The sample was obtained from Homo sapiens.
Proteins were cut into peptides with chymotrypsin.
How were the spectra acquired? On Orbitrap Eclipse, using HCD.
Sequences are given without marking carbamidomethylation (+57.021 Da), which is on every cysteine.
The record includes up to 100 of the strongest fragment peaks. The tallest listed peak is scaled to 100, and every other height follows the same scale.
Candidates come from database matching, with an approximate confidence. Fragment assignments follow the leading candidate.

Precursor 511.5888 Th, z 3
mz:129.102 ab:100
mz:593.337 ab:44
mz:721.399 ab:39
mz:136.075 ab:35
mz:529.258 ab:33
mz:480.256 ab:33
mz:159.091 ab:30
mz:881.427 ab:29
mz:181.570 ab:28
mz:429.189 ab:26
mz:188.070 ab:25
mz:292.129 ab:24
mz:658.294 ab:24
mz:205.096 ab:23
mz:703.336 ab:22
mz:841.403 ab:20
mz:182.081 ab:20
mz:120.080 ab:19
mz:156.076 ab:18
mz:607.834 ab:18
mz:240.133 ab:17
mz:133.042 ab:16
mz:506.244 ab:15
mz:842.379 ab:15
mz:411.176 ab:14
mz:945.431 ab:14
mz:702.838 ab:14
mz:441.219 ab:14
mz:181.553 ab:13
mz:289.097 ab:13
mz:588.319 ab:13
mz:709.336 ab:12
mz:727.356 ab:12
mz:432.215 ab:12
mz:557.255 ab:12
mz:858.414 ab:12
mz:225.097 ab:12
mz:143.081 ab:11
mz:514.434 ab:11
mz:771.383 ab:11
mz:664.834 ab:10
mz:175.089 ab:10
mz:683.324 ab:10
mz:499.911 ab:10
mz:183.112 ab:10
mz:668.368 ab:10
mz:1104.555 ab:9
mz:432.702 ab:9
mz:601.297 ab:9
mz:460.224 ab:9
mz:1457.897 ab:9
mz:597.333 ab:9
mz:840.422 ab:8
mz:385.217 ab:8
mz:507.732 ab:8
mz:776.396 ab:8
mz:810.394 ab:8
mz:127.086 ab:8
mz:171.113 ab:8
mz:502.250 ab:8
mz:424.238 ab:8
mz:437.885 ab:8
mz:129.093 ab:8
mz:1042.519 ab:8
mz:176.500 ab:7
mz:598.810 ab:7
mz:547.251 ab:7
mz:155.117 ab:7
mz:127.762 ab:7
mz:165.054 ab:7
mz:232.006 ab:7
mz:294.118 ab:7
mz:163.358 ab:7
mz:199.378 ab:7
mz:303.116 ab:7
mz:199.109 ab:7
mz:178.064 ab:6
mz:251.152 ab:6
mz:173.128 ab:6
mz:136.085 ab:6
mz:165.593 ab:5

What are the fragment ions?
205.096: y1 +W
292.129: y2 +S
429.189: y3 +H
557.255: y4 +Q
658.294: y5 +T
771.383: y6 +L
858.414: y7 +S
945.431: y8 +S
702.838: y12(2+)
460.224: b4
588.319: b5 +K
1104.555: b10
664.834: b12(2+) +HS
411.176: y3-H2O
183.112: b2-NH3
480.256: b9-NH3(2+)
159.091: immonium W
703.336: y12(2+)+i

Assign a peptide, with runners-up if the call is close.
KAMEKSSLTQHSW - 99%

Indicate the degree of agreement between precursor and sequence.
The theoretical value, m/z 511.5890, yields a relative error of -0.5 ppm.

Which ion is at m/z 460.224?
The peak at m/z 460.224 comes from b4, that is, the first 4 residues (KAME), charge 1+.